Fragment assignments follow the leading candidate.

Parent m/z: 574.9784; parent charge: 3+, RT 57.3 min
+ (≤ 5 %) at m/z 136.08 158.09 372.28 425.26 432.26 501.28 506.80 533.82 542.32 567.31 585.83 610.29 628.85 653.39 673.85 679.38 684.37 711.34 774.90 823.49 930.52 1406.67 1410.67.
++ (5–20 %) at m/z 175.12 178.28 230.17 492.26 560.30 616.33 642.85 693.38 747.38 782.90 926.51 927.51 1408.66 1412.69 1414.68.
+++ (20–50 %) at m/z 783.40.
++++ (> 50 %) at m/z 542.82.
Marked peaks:
y1: 175.12
y5: 610.29
y6: 711.34
y8++: 616.33
y9++: 673.85
b2: 492.26
b3++: 425.26
b4++: 506.80
b6++: 585.83
b7++: 642.85
b8++: 693.38
y1-NH3: 158.09
b8-H2O++: 684.37
imm. Y: 136.08
intact tag: 230.17
Best candidate: (+229.16)-FDK(+229.16)YTGNTYR
ID confidence: near certain, 99%
Mods: a TMT 6/10/11-plex tag on the N-terminus and a TMT 6/10/11-plex tag on K3; Formula: C73[13C]8H121N17[15N]2O22; Precursor error: -0.5 ppm; Explained intensity: 27%; Bond coverage: 9 of 9; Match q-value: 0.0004; Peptide ends: one end was not made by the enzyme

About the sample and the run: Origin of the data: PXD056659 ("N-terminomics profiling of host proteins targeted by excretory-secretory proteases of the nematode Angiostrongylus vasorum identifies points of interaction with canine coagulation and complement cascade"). Species in the dataset: Canis lupus familiaris and Angiostrongylus vasorum. Experimental condition: material: serum; health: healthy; tmt channels: Angiostrongylus vasorum ESP-treated and PBS control, 5 dogs each; extract: post-polymer N-terminal peptides (TAILS). Digest: trypsin. Tandem mass spectra were obtained on Orbitrap Fusion Lumos by means of HCD fragmentation.